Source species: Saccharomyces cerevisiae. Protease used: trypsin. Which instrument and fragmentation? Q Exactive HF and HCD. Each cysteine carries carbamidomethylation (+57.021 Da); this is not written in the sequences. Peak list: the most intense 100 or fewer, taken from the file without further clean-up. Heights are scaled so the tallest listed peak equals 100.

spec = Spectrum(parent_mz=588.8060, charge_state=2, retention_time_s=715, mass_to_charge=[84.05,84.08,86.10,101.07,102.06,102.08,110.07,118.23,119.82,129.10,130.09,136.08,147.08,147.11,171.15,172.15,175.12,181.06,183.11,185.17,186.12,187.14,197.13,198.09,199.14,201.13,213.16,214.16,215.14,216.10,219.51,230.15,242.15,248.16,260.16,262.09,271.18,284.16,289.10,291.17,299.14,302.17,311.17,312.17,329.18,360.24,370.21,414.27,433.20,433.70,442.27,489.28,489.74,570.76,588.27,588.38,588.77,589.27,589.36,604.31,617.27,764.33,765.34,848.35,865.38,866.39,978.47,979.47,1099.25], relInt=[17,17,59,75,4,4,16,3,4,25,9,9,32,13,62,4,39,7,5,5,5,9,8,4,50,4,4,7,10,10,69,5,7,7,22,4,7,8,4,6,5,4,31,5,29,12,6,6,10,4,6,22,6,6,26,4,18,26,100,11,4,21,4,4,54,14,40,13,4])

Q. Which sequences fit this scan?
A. VVITCDEGKR
Estimated probability: 0.99

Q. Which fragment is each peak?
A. 171.15: a2; 86.10: imm L/I; 865.38: y7; 199.14: b2; 978.47: y8; 175.12: y1; 489.28: y4; 764.33: y6; 84.08: imm K-NH3; 84.05: imm E-H2O; 866.39: y7 isotope; 979.47: y8 isotope; 360.24: y3; 604.31: y5; 215.14: IT internal; 433.20: y7²⁺; 187.14: IT-CO internal; 197.13: IT-H2O internal; 489.74: y8²⁺; 186.12: GK internal; 185.17: VI-CO internal; 765.34: y6 isotope; 433.70: y7²⁺ isotope; 213.16: VI internal; 172.15: a2 isotope; 262.09: TC internal; 102.06: imm E